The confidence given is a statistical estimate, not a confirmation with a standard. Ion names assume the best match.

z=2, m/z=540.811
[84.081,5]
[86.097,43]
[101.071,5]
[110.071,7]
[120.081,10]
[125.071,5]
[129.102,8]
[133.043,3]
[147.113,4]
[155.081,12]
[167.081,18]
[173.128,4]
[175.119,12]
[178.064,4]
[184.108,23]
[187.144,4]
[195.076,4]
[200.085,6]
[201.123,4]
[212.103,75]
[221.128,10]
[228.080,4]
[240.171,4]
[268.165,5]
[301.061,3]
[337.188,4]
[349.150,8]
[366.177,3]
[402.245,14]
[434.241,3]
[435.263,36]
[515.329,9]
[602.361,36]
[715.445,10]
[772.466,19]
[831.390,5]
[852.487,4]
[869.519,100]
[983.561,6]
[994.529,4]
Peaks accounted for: y1 +R 175.119 | y4 +GAV 402.245 | y5 +L 515.329 | y6 +S 602.361 | y7 +I 715.445 | y8 +G 772.466 | y9 +P 869.519 | y9²⁺ 435.263 | y10 +N 983.561 | b2 +PN 212.103 | b4 +PG 366.177 | y9-NH3 852.487 | b2-NH3 195.076 | b4-NH3 349.150 | a2 184.108 | internal PG 155.081 | internal IS-CO 173.128 | internal IS 201.123 | internal PGI 268.165 | immonium L/I 86.097
Interpretation: PNPGISLGAVR, probability 99%
Modifications: none | Molecular formula: C47H81N15O14 | Cleavages seen: 8 of 10 | Protein: Complement C2 (C2, P06681) | Observed mass: 1079.607 Da | Residues the ladder does not order: G8-V10

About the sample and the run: Taxon: Homo sapiens. Recorded for this sample: run type: fraction series; strain: Hep3B; material: cells; health: hepatocellular carcinoma; method: Q Exactive, data-dependent LC-MS/MS; fraction: fraction 9. Fragmentation was done with HCD.